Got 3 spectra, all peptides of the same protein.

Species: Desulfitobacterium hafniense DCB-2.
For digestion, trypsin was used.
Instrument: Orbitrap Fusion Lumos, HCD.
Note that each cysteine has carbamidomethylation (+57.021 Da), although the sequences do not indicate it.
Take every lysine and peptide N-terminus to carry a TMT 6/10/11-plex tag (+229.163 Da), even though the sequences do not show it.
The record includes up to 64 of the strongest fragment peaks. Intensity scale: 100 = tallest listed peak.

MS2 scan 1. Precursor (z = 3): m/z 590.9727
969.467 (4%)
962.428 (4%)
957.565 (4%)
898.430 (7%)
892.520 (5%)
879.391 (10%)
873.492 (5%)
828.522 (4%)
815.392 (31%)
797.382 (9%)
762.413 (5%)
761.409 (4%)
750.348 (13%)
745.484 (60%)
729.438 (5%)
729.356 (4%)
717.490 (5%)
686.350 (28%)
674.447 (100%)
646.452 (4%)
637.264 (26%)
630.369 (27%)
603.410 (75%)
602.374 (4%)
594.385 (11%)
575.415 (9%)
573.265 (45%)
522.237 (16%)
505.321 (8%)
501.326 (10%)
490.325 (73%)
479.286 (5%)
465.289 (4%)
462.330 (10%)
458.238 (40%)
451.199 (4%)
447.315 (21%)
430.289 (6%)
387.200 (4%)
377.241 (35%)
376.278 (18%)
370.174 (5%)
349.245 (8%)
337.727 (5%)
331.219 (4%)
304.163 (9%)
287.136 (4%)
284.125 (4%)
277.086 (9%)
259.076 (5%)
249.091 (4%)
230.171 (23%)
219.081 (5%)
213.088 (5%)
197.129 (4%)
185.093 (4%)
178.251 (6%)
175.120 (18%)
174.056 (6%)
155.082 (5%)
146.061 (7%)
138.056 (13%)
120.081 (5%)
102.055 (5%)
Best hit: FLIAAM(ox)ELDAM(ox)ER
Match confidence: near certain
Fragment annotation: 674.45: b4; 603.41: b3; 490.33: b2; 745.48: b5; 573.27: y5-CH4SO; 458.24: y4-CH4SO; 377.24: b1; 815.39: y7-CH4SO; 686.35: y6-CH4SO; 637.26: y5; 230.17: cleaved tag; 175.12: y1; 522.24: y4; 750.35: y6; 879.39: y7; 462.33: a2; 277.09: internal M(ox)E; 575.42: a3; 304.16: y2; 349.25: a1; 259.08: internal M(ox)E-H2O; 102.06: Imm-E; 120.08: Imm-F; 717.49: a5; 892.52: b6; 219.08: internal AM(ox); 387.20: y3-CH4SO; 828.52: b6-CH4SO; 646.45: a4; 451.20: y3; 249.09: internal M(ox)E-CO; 287.14: y2-NH3; 957.57: b7-CH4SO; 962.43: y8-CH4SO

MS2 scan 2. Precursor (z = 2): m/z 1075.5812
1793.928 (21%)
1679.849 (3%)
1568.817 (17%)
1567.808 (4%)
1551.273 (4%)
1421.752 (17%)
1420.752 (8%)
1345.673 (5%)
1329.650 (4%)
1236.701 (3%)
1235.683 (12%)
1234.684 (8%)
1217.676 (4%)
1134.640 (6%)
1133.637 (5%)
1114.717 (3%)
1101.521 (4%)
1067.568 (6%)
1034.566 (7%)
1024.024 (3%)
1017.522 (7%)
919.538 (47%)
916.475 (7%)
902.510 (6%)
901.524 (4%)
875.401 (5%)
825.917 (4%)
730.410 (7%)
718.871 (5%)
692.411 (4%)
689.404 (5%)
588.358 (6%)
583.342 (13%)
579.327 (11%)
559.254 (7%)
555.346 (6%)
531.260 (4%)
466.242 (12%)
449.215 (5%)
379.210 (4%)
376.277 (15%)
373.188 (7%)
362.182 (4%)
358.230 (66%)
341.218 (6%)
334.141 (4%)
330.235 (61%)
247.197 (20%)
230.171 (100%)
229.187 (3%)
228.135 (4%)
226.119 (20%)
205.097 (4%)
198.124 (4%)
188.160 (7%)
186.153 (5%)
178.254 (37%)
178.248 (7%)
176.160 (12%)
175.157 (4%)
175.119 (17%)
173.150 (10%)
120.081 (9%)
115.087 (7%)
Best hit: QPQFGETVDNLILSGFR
Match confidence: near certain
Fragment annotation: 230.17: cleaved tag; 358.23: b1; 330.24: a1; 919.54: y8; 226.12: internal PQ; 175.12: y1; 583.34: b3; 466.24: y4; 579.33: y5; 120.08: Imm-F; 1420.75: y13; 1234.68: y11; 916.48: b6; 1034.57: y9; 1017.52: b7; 730.41: b4; 373.19: internal PQF; 559.25: internal PQFGE; 1134.64: y10 13C; 555.35: a3; 902.51: y8-NH3; 341.22: internal NLI; 449.22: y4-NH3; 1345.67: b10; 1133.64: y10; 362.18: y3-NH3; 228.14: internal NL; 692.41: y6; 198.12: internal PQ-CO; 205.10: internal FG; 901.52: y8-H2O; 379.21: y3; 1567.81: y14; 334.14: internal FGE

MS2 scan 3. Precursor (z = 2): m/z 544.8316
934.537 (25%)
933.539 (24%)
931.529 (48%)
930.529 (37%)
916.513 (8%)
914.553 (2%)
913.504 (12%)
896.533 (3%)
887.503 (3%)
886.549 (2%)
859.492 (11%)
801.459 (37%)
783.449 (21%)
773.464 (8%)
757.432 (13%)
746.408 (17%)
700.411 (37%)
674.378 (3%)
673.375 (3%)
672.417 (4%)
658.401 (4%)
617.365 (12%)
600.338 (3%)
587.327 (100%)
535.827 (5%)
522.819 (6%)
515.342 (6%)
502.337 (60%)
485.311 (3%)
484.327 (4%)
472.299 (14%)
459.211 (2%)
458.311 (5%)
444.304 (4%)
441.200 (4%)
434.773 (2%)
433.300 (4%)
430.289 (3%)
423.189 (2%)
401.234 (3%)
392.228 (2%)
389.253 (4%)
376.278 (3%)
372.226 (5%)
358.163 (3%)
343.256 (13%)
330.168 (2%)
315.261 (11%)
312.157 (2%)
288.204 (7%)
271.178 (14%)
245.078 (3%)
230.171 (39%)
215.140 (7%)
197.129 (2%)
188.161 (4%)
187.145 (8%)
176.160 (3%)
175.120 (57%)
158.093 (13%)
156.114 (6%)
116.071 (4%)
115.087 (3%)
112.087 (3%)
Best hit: IEDLTLR
Match confidence: near certain
Fragment annotation: 587.33: b3; 502.34: y4; 175.12: y1; 230.17: cleaved tag; 801.46: b5; 700.41: b4; 783.45: b5-H2O; 746.41: y6; 271.18: y2-NH3; 472.30: b2; 343.26: b1; 158.09: y1-NH3; 617.37: y5; 315.26: a1; 773.46: a5; 187.15: internal LT-CO; 215.14: internal LT; 288.20: y2; 535.83: prec-H2O++; 372.23: y3-NH3; 389.25: y3; 672.42: a4; 444.30: a2; 484.33: y4-H2O; 245.08: internal ED; 358.16: internal EDL; 112.09: Imm-R-NH3; 896.53: b6-H2O; 485.31: y4-NH3; 600.34: y5-NH3; 886.55: a6; 459.21: internal EDLT; 312.16: internal DLT-H2O; 197.13: internal LT-H2O; 330.17: internal DLT; 914.55: b6

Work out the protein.
Putative signal transduction protein with CBS and DRTGG domains (Dhaf_2409, B8FTK3).

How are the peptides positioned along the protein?
IEDLTLR (70-76), FLIAAMELDAMER (100-112), QPQFGETVDNLILSGFR (310-326).

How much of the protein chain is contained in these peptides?
Coverage by residue: 37 of 437 (8%).